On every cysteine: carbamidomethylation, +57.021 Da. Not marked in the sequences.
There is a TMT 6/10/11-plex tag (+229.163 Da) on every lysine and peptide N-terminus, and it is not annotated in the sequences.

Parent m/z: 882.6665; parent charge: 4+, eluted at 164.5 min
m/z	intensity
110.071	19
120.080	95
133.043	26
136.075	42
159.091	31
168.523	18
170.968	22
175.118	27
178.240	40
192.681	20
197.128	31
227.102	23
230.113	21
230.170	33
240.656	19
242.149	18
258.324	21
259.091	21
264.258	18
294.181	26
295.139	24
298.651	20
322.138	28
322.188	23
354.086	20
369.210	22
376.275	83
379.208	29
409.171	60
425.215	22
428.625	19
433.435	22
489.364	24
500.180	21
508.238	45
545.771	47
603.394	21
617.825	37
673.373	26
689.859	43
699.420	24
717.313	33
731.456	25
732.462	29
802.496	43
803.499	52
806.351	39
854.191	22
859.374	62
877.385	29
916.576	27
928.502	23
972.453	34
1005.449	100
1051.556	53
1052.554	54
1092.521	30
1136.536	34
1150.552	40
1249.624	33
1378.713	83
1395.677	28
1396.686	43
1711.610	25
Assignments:
175.118  y1
322.188  y2
379.208  y3
859.374  y7
972.453  y8
1378.713  y12
689.859  y12^2
806.351  b5
877.385  b6
1005.449  b7
230.113  internal GTA
294.181  internal PPV
120.080  F immonium
133.043  C(cam) immonium
230.170  whole tag
First choice: EECGTAQPSQCPEGFELPPVILFSMDGFR, probability 90%
Explained intensity: 31% | Stretches of unproven order: E1-T5, P8-L17, P18-I21, F23-D26

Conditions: The sample was prepared from Felis catus. Proteolysis: trypsin. Data acquired on Orbitrap Fusion Lumos.